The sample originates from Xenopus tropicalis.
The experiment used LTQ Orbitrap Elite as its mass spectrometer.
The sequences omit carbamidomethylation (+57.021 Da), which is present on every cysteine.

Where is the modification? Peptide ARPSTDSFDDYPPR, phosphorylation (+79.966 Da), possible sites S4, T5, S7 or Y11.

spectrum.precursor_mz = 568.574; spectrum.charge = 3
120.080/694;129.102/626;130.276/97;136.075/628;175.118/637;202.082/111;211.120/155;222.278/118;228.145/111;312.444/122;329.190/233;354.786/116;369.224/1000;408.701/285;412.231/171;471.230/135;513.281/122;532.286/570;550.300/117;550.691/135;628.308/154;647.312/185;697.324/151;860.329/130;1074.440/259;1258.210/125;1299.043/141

The modification is on S7: ARPSTDS(ph)FDDYPPR. Judged by b5 at 513.281 and b6 at 628.308, the fit is to S7 and not to T5. b4 at 412.231, b5 at 513.281 and b6 at 628.308: consistent with S7, not with S4. There is a fit between y4 at 532.286 and y5 at 647.312 and S7, and none between y4 at 532.286 and y5 at 647.312 and Y11.

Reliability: confident
Fragment ions: 369.22 = y3 | 120.08 = imm. F | 175.12 = y1 | 136.08 = imm. Y | 532.29 = y4 | 1074.44 = b10-H3PO4 | 647.31 = y5 | 412.23 = b4 | 211.12 = b2-NH3 | 628.31 = b6 | 697.32 = b7-H3PO4 | 513.28 = b5 | 228.15 = b2